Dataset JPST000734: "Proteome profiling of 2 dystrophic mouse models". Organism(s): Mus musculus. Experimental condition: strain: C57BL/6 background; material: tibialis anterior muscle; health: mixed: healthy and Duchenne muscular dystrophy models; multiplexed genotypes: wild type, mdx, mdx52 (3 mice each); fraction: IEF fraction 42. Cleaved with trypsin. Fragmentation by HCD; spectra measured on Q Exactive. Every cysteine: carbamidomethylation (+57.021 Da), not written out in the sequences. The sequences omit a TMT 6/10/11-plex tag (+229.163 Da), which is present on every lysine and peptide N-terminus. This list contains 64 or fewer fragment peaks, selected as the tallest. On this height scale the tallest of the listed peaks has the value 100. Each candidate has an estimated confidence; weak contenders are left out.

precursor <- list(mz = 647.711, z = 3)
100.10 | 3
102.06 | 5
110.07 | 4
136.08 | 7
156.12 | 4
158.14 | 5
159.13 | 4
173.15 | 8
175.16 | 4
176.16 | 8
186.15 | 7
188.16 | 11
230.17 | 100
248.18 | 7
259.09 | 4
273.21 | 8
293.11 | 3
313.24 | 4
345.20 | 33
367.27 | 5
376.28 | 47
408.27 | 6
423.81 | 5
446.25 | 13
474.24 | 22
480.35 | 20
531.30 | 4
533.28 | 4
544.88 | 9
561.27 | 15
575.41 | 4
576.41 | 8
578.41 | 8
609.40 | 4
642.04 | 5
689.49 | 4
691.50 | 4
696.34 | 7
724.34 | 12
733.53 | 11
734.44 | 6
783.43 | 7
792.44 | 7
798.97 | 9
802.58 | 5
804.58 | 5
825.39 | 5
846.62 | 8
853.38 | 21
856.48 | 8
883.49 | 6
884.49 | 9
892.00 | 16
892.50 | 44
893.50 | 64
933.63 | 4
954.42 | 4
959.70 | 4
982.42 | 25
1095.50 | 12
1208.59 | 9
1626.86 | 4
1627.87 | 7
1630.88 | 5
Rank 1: DESYEELLKK (very strong)
PTMs: only the fixed ones
Chemical formula: C79[13C]12H148N15[15N]3O27
Calculated mass: 1940.1075 Da
Cleavages seen: 9 of 9
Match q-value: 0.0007
Protein match: Titin (Ttn, A2ASS6)
Residues: 2030-2039
Organism: Mus musculus
Precursor neutral mass: 1940.111 Da
Residues whose order the peaks leave open: none
Fragment annotation:
100.10 | 3 none
102.06 | 5 E immonium
110.07 | 4 none
136.08 | 7 Y immonium
156.12 | 4 none
158.14 | 5 none
159.13 | 4 none
173.15 | 8 none
175.16 | 4 none
176.16 | 8 none
186.15 | 7 none
188.16 | 11 none
230.17 | 100 cleaved tag
248.18 | 7 none
259.09 | 4 internal EE
273.21 | 8 none
293.11 | 3 internal YE
313.24 | 4 none
345.20 | 33 b(1)+
367.27 | 5 y(2)++
376.28 | 47 y(1)+
408.27 | 6 none
423.81 | 5 y(3)++
446.25 | 13 a(2)+
474.24 | 22 b(2)+
480.35 | 20 y(4)++
531.30 | 4 none
533.28 | 4 a(3)+
544.88 | 9 y(5)++
561.27 | 15 b(3)+
575.41 | 4 none
576.41 | 8 none
578.41 | 8 none
609.40 | 4 y(6)++
642.04 | 5 p-NH3+++
689.49 | 4 none
691.50 | 4 none
696.34 | 7 a(4)+
724.34 | 12 b(4)+
733.53 | 11 y(2)+
734.44 | 6 y(8)++
783.43 | 7 b(9)++
792.44 | 7 none
798.97 | 9 y(9)++
802.58 | 5 none
804.58 | 5 none
825.39 | 5 a(5)+
846.62 | 8 y(3)+
853.38 | 21 b(5)+
856.48 | 8 none
883.49 | 6 none
884.49 | 9 none
892.00 | 16 none
892.50 | 44 none
893.50 | 64 none
933.63 | 4 none
954.42 | 4 a(6)+
959.70 | 4 y(4)+
982.42 | 25 b(6)+
1095.50 | 12 b(7)+
1208.59 | 9 b(8)+
1626.86 | 4 none
1627.87 | 7 none
1630.88 | 5 none